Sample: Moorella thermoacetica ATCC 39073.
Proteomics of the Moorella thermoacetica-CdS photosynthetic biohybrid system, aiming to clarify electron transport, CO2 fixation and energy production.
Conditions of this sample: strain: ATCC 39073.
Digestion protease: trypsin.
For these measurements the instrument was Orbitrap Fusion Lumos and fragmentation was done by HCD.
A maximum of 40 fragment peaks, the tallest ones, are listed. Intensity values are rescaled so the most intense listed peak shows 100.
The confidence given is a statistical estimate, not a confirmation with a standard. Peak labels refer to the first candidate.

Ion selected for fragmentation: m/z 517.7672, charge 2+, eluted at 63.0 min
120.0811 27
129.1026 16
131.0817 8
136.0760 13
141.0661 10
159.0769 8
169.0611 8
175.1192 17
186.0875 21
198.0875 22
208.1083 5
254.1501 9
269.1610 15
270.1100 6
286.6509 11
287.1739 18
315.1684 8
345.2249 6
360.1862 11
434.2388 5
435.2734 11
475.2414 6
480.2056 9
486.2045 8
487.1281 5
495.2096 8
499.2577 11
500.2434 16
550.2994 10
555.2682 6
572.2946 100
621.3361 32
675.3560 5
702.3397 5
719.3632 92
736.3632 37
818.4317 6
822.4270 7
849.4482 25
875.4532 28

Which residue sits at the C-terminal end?
Residue: arginine (R).

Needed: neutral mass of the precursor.
Mass (neutral) 1033.520 Da, computed as (m/z − 1.00728) × 2.

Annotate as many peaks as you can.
{"y1": 175.1192, "y3": 435.2734, "y4": 550.2994, "y5": 621.3361, "y6": 736.3632, "y7": 849.4482, "b2": 186.0875, "b2-NH3": 169.0611, "Imm-F": 120.0811}

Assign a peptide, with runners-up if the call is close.
#1 ANLDADFLR - high
Another precursor seems to contribute: GTGVFPNWR (2+, m/z 517.26): b2 159.0769, b4 315.1684, y3 475.2414, y4 572.2946, y5 719.3632, y6 818.4317, y7 875.4532